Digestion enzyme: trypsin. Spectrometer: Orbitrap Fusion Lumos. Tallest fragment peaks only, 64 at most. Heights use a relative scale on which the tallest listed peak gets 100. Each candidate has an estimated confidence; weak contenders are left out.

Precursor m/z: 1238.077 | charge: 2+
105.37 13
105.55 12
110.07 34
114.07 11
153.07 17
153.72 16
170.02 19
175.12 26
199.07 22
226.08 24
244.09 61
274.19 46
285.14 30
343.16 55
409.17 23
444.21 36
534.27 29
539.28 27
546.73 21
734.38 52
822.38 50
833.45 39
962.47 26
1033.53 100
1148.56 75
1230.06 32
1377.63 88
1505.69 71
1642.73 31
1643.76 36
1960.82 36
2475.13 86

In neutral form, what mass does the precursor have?
With 1.00728 as the proton mass, (m/z − 1.00728) × 2 = 2474.139 Da.

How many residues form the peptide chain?
Number of residues: 21.

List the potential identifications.
NEVTLEFHQNDDAEVSLMEVR
Reliability: 99%

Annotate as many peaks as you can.
110.07 → immonium H
175.12 → y1
226.08 → b2-H2O
244.09 → b2
274.19 → y2
285.14 → internal FH
343.16 → b3
444.21 → b4
534.27 → y4
539.28 → b5-H2O
734.38 → y6
833.45 → y7
1033.53 → y9
1148.56 → y10
1377.63 → y12
1505.69 → y13
2475.13 → precursor

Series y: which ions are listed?
y1, y2, y4, y6, y7, y9, y10, y12 and y13.